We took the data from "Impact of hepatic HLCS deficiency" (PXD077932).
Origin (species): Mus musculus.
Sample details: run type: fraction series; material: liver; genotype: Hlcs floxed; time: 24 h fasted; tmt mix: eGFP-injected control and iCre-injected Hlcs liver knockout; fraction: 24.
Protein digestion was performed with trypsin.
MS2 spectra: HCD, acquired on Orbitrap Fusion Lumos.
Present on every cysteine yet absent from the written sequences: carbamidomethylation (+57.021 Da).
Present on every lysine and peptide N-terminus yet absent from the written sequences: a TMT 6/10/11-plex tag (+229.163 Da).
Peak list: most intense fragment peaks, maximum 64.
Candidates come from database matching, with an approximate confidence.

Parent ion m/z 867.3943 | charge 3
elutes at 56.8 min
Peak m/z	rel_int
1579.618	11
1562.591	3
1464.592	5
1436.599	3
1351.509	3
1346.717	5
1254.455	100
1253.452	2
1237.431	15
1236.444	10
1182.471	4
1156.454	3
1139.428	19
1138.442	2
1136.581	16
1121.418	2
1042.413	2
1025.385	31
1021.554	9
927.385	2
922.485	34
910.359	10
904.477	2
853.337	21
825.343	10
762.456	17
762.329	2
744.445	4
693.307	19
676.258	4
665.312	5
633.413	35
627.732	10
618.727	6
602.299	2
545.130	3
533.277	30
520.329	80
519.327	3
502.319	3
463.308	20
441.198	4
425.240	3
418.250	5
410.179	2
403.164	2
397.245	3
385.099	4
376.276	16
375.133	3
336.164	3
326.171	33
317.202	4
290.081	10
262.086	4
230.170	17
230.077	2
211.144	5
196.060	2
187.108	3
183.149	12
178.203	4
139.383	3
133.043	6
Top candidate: STDCCGDNDPIDVCEIGSK [secure, 99%]
Mods: only the fixed ones
Chemical formula: C98[13C]8H172N26[15N]2O41S3
Precursor error: +0.2 ppm
Cleavages seen: 18 of 18
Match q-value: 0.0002
Peak annotations:
y1+ +K: 376.276
y2+ +S: 463.308
y3+ +G: 520.329
y4+ +I: 633.413
y5+ +E: 762.456
y6+ +C: 922.485
y7+ +V: 1021.554
y8+ +D: 1136.581
y10+ +PI: 1346.717
b1+ +S: 317.202
b2+ +T: 418.250
b3+ +D: 533.277
b4+ +C: 693.307
b5+ +C: 853.337
b6+ +G: 910.359
b7+ +D: 1025.385
b8+ +N: 1139.428
b9+ +D: 1254.455
b10+ +P: 1351.509
b11+ +I: 1464.592
b12+ +D: 1579.618
y3-H2O+: 502.319
y5-H2O+: 744.445
y6-H2O+: 904.477
b8-H2O+: 1121.418
b9-H2O+: 1236.444
b9-NH3+: 1237.431
b12-NH3+: 1562.591
a4+: 665.312
a5+: 825.343
a11+: 1436.599
internal-PI-CO: 183.149
internal-PI: 211.144
internal-DN: 230.077
internal-CE-CO: 262.086
internal-CE: 290.081
internal-DPI: 326.171
internal-DVC: 375.133
internal-CEI: 403.164
internal-PIDV: 425.240
internal-DPID: 441.198
imm. C(cam): 133.043
tag ion: 230.170